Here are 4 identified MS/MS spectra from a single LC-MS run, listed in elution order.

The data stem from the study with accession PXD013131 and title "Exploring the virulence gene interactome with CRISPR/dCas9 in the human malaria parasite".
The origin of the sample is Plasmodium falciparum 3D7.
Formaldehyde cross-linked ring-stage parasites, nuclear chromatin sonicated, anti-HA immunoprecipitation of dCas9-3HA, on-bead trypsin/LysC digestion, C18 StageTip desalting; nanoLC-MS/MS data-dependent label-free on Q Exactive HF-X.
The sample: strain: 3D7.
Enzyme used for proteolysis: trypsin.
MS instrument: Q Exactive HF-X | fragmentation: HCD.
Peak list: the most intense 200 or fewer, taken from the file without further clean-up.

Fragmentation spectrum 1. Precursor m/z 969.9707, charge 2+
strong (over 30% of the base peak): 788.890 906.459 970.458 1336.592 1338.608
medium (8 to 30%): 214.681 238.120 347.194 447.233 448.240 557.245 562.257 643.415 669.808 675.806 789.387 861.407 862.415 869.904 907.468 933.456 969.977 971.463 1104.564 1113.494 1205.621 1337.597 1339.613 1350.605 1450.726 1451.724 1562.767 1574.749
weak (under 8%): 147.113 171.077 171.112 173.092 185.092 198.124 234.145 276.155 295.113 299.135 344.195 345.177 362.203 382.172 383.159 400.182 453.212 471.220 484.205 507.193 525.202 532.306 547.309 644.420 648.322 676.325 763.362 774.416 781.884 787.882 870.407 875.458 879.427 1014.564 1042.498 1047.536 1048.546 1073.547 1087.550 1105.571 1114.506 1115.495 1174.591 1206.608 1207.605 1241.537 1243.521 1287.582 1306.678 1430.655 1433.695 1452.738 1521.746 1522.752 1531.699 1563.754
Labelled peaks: y16 1450.73 | p²⁺ 969.98 | y12 1104.56 | y13 1205.62 | y16 isotope 1451.72 | y14 1306.68 | y8 774.42 | y3 362.20 | b5-H2O 400.18 | y9 875.46 | y1 147.11 | b6-H2O 471.22 | y12 isotope 1105.57 | y2 234.15 | y3-NH3 345.18 | y17 1521.75 | y11 1047.54 | y5 532.31 | b4-H2O 299.14 | y17 isotope 1522.75 | y16 2nd isotope 1452.74 | y3-H2O 344.20 | y11 isotope 1048.55 | y16-NH3 1433.70 | y12-NH3 1087.55
Top candidate: GASTTAGSTTGATTGANAVQSK
Match probability: 99%
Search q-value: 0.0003

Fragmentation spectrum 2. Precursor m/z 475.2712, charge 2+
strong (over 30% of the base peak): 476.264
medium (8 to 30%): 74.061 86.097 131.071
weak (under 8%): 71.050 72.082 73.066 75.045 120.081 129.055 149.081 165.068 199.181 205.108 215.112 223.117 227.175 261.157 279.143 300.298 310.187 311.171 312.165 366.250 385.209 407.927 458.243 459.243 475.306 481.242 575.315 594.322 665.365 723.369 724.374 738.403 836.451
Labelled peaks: imm L/I 86.10 | a2 199.18 | b2 227.18 | y6 723.37 | y2 261.16 | y4 481.24 | y5 594.32 | y7 836.45 | y6 isotope 724.37
Top candidate: LLELGYNK
Match probability: 99%
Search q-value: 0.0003

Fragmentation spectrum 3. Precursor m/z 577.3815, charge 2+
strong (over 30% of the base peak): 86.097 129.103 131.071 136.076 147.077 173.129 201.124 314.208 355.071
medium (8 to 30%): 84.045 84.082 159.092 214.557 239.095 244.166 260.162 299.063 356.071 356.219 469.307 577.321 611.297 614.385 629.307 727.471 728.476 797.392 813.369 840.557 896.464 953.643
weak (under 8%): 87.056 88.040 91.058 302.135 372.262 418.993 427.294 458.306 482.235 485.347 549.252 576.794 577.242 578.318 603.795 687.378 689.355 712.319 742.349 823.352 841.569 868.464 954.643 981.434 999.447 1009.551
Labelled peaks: imm L/I 86.10 | a2 173.13 | y1-H2O 129.10 | b2 201.12 | b3 314.21 | y6 727.47 | y7 840.56 | imm K-NH3 84.08 | y2 244.17 | int(IIE) 356.22 | y8 953.64 | y5 614.39 | int(LIIE) 469.31 | imm E-H2O 84.05 | y6 isotope 728.48 | y3 372.26 | y4 485.35 | y8 isotope 954.64 | b4 427.29
Top candidate: SILIIEIKPK
Match probability: 99%
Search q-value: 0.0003

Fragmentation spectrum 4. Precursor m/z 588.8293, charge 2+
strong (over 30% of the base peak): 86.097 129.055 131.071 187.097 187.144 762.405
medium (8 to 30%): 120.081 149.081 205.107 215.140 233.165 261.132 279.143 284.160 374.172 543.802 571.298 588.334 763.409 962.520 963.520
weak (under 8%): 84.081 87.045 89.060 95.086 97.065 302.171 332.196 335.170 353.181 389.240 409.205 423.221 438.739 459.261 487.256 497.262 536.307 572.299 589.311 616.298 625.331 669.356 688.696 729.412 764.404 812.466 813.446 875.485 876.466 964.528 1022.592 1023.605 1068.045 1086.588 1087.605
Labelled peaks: a2 187.14 | imm L/I 86.10 | y6 762.41 | y8 962.52 | imm F 120.08 | b2 215.14 | b3-H2O 284.16 | y6 isotope 763.41 | int(PEF) 374.17 | y8 isotope 963.52 | b3 302.17 | int(IPEF) 487.26 | y4 536.31 | y3 389.24 | imm K-NH3 84.08 | int(PEFIE) 616.30 | y7 875.49 | y8 2nd isotope 964.53
Top candidate: TISIPEFIEK
Match probability: 99%
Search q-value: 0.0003